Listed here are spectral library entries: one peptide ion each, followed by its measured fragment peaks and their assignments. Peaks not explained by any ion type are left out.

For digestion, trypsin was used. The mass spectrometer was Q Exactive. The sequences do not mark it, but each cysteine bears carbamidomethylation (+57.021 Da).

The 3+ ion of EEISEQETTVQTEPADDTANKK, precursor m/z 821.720
199.072 7 int(SE-H2O)
217.082 5 int(SE)
230.115 2 int(QT)
231.098 10 a2
241.082 11 b2-H2O
258.108 6 int(EQ)
259.093 23 b2
345.140 3 int(SEQ)
354.167 3 b3-H2O
389.251 3 y3
399.152 2 int(PADD)
441.198 3 b4-H2O
561.337 13 y5
676.364 6 y6
791.389 8 y7
862.423 3 y8
941.467 3 y9-H2O
942.455 3 y9-NH3
959.481 100 y9
1070.521 2 y10-H2O
1088.521 14 y10
1171.560 2 y11-H2O
1189.570 24 y11
1299.617 4 y12-H2O
1300.610 16 y12-NH3
1317.625 7 y12
1358.598 7 b12-NH3
1416.694 7 y13
Certainty: 0.99

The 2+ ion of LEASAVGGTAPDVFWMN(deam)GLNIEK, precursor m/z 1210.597
212.103 13 int(ASA-H2O)
213.088 7 int(PD)
215.139 10 a2
230.114 8 int(ASA)
243.135 26 b2
258.146 13 y2-H2O
276.156 9 y2
312.156 14 int(PDV)
314.171 15 b3
329.182 9 int(ASAV)
359.157 8 int(EASA)
383.192 20 b4-H2O
389.241 5 y3
398.240 5 int(GLNI)
400.183 5 int(N(deam)GLN)
401.203 7 b4
444.246 7 a5
454.232 12 b5-H2O
472.243 14 b5
503.285 16 y4
645.302 14 int(PDVFW)
673.389 100 y6
768.390 5 b9-H2O
771.394 6 y7-NH3
776.343 6 int(PDVFWM)
788.417 98 y7
839.423 5 b10-H2O
902.437 6 y8-NH3
919.457 48 y8
1088.516 4 y9-NH3
1105.536 50 y9
1252.608 43 y10
1351.672 17 y11
1545.751 4 y13-H2O
1546.739 8 y13-NH3
1563.755 95 y13
1634.784 14 y14
1849.888 59 y17
1948.946 6 y18
Certainty: 0.99

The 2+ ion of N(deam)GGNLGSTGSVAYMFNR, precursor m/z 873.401
136.076 1 Imm-Y
173.056 3 b2
175.119 5 y1
200.140 1 int(NL-CO)
212.067 3 b3-H2O
228.135 1 int(NL)
230.078 3 b3
272.136 2 y2-NH3
289.163 3 y2
316.126 2 a4
326.111 2 b4-H2O
327.094 9 b4-NH3
342.177 2 int(GGNL)
344.121 10 b4
419.204 2 y3-NH3
429.209 3 a5
436.231 7 y3
439.195 1 b5-H2O
440.178 5 b5-NH3
457.205 5 b5
497.200 7 b6-NH3
514.225 2 b6
550.248 1 y4-NH3
567.272 12 y4
584.234 1 b7-NH3
713.311 1 y5-NH3
730.335 15 y5
801.372 25 y6
900.440 11 y7
987.473 12 y8
1027.475 2 y9-NH3
1044.495 39 y9
1127.535 2 y10-H2O
1145.542 32 y10
1214.566 3 y11-H2O
1232.575 32 y11
1271.585 12 y12-H2O
1289.597 100 y12
1402.680 17 y13
Certainty: 0.85